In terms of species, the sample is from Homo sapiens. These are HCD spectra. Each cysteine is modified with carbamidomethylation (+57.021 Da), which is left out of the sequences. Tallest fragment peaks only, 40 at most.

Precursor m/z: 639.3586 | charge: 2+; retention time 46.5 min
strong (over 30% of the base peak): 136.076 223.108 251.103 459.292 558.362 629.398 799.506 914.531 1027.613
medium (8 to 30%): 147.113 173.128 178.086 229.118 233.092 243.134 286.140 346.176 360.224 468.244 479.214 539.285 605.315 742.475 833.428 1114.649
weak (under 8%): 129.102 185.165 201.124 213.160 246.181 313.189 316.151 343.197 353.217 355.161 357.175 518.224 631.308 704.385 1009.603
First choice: YSLDGLAVVNVK - 0.99
Modifications: none | Theoretical neutral mass: 1276.7027 Da | Measured neutral mass: 1276.703 Da | Residues the ladder does not order: none
Peak labels: y1 +K (147.113); y2 +V (246.181); y3 +N (360.224); y4 +V (459.292); y5 +V (558.362); y6 +A (629.398); y7 +L (742.475); y8 +G (799.506); y9 +D (914.531); y10 +L (1027.613); y11 +S (1114.649); b2 +YS (251.103); b4 +LD (479.214); y1-H2O (129.102); y3-NH3 (343.197); y10-H2O (1009.603); b2-H2O (233.092); b3-H2O (346.176); b5-H2O (518.224); b6-H2O (631.308); a2 (223.108); SL-CO internal (173.128); SL internal (201.124); LD internal (229.118); LDG internal (286.140); VVN internal (313.189); SLD internal (316.151); DGLA internal (357.175); immonium Y (136.076)